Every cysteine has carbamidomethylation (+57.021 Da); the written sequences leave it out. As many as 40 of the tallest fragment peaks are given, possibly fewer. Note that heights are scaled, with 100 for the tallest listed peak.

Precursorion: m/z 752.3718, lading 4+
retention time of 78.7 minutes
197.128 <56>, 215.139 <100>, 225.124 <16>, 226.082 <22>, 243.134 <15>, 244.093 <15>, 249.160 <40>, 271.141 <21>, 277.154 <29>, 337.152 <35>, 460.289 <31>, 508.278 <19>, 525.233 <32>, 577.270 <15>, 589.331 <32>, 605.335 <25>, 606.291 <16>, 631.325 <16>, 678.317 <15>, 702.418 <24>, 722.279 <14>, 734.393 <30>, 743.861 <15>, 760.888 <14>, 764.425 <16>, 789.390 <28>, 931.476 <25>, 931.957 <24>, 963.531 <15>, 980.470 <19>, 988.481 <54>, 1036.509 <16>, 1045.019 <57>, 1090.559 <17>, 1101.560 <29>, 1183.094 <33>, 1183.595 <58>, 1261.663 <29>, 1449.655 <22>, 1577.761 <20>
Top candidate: EIENGVYLINGQVKDEDCDLLEGQKK (confidence 90%)
Mods: only the fixed ones | Formula: C128H208N34O47S | Monoisotopic mass: 3005.4652 Da | Mass error: -2.4 ppm | Explained intensity: 62% | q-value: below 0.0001 | Precursor neutral mass: 3005.458 Da
Annotation: {"a2": 215.14, "b2-18": 225.12, "int(EN-18)": 226.08, "b2": 243.13, "int(EN)": 244.09, "int(YL-28)": 249.16, "int(NGV)": 271.14, "int(YL)": 277.15, "y4": 460.29, "b5-18": 525.23, "y5": 589.33, "y6": 702.42, "y17(2+)": 988.48, "y18-17(2+)": 1036.51, "y18(2+)": 1045.02, "y9": 1090.56, "y19(2+)": 1101.56, "y20(2+)": 1183.09, "y20(2+)+i": 1183.60, "y12": 1449.66, "y13": 1577.76}

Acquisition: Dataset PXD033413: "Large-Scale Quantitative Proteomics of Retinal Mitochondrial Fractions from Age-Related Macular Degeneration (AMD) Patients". The analysed material came from Homo sapiens. The peptides come from proteins digested with trypsin. Mass spectrometer used: Orbitrap Fusion Lumos.